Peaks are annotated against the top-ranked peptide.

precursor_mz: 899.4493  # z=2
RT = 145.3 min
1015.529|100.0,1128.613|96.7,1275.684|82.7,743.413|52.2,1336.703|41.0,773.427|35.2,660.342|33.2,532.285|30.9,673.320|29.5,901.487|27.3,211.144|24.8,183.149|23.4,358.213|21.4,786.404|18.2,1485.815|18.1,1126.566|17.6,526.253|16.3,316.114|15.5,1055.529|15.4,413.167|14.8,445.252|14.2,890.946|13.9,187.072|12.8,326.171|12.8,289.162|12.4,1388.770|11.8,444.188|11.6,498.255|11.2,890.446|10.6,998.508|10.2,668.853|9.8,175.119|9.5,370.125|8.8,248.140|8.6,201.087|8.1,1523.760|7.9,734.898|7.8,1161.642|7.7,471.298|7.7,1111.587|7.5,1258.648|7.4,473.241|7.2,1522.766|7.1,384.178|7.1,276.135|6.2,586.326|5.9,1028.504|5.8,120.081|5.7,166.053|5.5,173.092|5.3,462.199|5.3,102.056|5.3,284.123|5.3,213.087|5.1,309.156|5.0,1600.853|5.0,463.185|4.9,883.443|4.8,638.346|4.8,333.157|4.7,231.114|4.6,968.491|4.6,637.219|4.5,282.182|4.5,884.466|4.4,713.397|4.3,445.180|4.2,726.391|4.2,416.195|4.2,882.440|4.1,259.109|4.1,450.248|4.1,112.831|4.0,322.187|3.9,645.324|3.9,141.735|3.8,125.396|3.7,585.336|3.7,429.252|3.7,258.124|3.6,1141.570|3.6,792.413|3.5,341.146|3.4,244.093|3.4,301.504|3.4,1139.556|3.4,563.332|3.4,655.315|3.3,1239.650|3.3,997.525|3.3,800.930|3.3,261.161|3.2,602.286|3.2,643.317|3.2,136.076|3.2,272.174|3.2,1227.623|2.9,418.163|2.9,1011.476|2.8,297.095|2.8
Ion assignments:
y1 +R 175.119
y2 +F 322.187
y3 +Q 450.248
y4 +L 563.332
y5 +Y 726.391
y7 +NQ 968.491
y8 +S 1055.529
y9 +A 1126.566
y10 +L 1239.650
y11 +P 1336.703
y11++ 668.853
y13 +GE 1522.766
b2 +QF 276.135
b3 +G 333.157
b4 +E 462.199
y11-NH3++ 660.342
b2-H2O 258.124
b2-NH3 259.109
b4-H2O 444.188
b6-NH3 655.315
a2 248.140
parent-H2O++ 890.446
parent-NH3++ 890.946
PLA internal 282.182
GEP internal 284.123
immonium E 102.056
immonium F 120.081
immonium Y 136.076
y13 isotope 1523.760
Putative peptide: QFGEPLASNQYLQFR
Probability: 0.99
Other possibilities: -
Molecular formula: C82H120N22O24
Calculated monoisotopic mass: 1796.8846 Da
Explained intensity: 22%
Backbone bonds with an ion: 12 of 14
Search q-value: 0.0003
Source protein: Isobutyryl-CoA dehydrogenase, mitochondrial (ACAD8, F1NNW2)
Location: 361-375
Species: Gallus gallus
Neutral mass: 1796.884 Da
Order not fixed by the main ion series: Q1-F2, N9-Q10

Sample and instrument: Recorded for this sample: organism: Gallus gallus; fraction: high-pH fraction 7. The digesting enzyme was trypsin. Recorded with HCD fragmentation (instrument: Q Exactive).